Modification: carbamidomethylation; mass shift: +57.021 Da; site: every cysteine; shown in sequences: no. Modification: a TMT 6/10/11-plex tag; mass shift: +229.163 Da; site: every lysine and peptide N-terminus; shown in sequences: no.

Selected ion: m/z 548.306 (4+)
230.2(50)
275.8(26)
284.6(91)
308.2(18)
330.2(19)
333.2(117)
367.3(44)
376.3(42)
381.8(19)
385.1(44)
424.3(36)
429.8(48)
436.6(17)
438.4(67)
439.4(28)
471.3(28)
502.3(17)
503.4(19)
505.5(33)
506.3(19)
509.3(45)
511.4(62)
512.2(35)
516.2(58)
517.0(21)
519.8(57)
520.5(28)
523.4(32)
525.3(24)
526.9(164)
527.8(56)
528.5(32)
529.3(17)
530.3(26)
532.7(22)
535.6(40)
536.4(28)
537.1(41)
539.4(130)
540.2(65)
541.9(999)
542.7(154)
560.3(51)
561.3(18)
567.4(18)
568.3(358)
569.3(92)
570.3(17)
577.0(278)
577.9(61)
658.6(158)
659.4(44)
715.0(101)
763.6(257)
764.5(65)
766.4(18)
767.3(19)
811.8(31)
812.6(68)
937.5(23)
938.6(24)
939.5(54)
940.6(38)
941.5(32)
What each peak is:
y11²⁺ 577.0
y12²⁺ +Y 658.6
y13²⁺ +L 715.0
y14²⁺ +P 763.6
y15³⁺ +P 541.9
b1 +H 367.3
b3 +SN 568.3
b3²⁺ 284.6
b4²⁺ +P 333.2
b3 isotope 569.3
Candidate peptides:
  HSNPPLYPSRPSVGTVPR (0.99)
PTMs: only the fixed ones
Elemental formula: C95[13C]4H157N28[15N]O27
Source protein: Disks large homolog 5 (DLG5, Q8TDM6)
Organism: Homo sapiens
Order taken from the database: S2-N3, P8-R18

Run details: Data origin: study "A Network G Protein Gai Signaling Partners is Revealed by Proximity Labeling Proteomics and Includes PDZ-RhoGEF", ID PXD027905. Sample origin: Homo sapiens. The protease used was trypsin. Setup: Orbitrap Fusion, CID. Expect fragment mass errors of up to 0.5 m/z.